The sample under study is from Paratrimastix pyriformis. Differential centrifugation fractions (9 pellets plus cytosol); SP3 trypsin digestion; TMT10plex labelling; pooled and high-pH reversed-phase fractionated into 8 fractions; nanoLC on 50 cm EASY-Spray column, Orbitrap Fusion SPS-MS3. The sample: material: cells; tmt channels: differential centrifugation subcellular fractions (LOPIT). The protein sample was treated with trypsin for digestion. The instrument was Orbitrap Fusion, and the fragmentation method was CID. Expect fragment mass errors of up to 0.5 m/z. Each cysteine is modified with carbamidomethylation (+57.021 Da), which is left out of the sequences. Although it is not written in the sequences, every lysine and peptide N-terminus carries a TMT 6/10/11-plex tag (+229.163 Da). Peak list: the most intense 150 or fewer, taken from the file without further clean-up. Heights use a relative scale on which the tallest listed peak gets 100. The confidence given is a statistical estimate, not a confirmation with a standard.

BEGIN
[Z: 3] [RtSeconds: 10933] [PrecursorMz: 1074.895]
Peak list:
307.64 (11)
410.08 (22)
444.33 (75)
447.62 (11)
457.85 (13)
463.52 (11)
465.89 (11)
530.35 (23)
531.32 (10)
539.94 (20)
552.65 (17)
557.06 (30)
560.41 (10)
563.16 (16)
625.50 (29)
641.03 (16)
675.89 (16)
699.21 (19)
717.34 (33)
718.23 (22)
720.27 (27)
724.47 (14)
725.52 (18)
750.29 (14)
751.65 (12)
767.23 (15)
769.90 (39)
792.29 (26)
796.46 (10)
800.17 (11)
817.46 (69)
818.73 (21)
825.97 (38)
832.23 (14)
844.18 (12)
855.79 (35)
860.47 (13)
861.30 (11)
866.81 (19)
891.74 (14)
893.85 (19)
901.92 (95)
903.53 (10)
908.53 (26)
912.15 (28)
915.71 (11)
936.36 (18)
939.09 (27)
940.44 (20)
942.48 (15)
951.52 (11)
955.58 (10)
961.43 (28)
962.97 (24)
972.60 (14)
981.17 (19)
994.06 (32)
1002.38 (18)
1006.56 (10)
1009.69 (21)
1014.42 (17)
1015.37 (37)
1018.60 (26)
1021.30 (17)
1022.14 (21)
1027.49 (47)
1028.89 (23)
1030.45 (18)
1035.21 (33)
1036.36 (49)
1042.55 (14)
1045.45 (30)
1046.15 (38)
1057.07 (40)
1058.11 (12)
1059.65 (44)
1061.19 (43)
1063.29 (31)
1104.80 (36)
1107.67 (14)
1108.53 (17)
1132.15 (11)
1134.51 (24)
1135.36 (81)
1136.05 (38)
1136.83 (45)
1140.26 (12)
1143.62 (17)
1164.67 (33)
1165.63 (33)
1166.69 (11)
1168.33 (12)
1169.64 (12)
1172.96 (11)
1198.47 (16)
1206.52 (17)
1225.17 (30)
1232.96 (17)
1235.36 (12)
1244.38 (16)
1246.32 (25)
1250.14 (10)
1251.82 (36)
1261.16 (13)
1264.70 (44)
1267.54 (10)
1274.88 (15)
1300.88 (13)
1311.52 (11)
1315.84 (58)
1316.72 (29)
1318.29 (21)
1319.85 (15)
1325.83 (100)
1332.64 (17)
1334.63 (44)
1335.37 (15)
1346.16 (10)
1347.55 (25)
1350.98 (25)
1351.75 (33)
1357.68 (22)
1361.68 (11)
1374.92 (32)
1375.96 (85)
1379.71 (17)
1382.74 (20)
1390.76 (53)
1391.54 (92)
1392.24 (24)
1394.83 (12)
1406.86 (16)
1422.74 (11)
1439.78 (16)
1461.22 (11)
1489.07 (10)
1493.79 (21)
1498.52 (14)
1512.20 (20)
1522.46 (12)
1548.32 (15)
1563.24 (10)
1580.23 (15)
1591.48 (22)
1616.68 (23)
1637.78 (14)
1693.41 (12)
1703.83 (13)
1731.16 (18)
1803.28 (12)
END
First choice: N[Deamidated]LLFGNFQPLPTSAAASEPVFSFLPGDR, 25% or NLLFGN[Deamidated]FQPLPTSAAASEPVFSFLPGDR, 20% or NLLFGNFQ[Deamidated]PLPTSAAASEPVFSFLPGDR, 10% or anything else, 45%
Ion assignments, taking the likeliest candidate: 444.33 [y4], 825.97 [y16^2+], 901.92 [b15^2+], 1018.60 [b7-H2O], 1036.36 [b18-H2O^2+ or b7], 1045.45 [b18^2+], 1134.51 [y10], 1164.67 [b8], 1332.64 [y12-H2O], 1374.92 [b10], 1439.78 [y27^2+]